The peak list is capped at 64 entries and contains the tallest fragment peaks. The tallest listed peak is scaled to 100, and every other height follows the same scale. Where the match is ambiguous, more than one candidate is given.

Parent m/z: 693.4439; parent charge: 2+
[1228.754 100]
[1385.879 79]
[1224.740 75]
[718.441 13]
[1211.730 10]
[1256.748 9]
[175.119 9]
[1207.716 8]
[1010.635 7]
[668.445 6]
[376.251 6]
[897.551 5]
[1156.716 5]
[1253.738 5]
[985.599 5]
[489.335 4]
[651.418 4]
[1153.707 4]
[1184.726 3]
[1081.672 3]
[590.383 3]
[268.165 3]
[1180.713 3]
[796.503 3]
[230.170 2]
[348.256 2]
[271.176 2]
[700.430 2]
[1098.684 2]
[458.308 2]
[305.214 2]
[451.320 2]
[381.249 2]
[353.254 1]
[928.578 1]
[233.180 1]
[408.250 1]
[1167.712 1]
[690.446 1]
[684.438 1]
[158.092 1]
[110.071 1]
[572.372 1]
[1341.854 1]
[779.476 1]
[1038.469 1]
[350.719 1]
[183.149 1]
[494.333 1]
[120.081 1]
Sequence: [TMTpro]-ALTQPLGLLR
Posterior probability: 0.99
Modified residues: a TMTpro tag on the N-terminus | Chemical formula: C57[13C]7H113N15[15N]2O16 | Calculated monoisotopic mass: 1384.8727 Da | Intensity explained: 41% | Cleavages seen: 8 of 9 | Protein match: Myeloid-associated differentiation marker (Myadm, Q6VBQ5) | Species: Rattus norvegicus | Measured neutral mass: 1384.873 Da | Residues the ladder does not order: P5-L6
Identified fragments: 158.092: y1-NH3+, 175.119: y1+, 268.165: int PLG, 271.176: y2-NH3+, 305.214: cleaved tag, 348.256: a1+, 376.251: b1+, 381.249: int PLGL, 458.308: y4+, 489.335: b2+, 494.333: int PLGLL, 572.372: b3-H2O+, 590.383: b3+, 651.418: y6-NH3+, 668.445: y6+, 684.438: precursor-H2O++, 690.446: a4+, 700.430: b4-H2O+, 718.441: b4+, 779.476: y7-NH3+, 796.503: y7+, 897.551: y8+, 928.578: b6+, 985.599: b7+, 1010.635: y9+, 1098.684: b8+, 1385.879: precursor+

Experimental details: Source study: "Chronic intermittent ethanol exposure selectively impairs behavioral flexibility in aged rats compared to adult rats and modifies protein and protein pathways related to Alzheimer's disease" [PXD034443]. The sample originates from Rattus norvegicus. Sample conditions: material: hippocampus; time: aged (70 weeks old at start); tmt mix: ethanol gavage and water gavage rats; fraction: 19. Digestion was done with trypsin. Mass spectrometer: Q Exactive HF.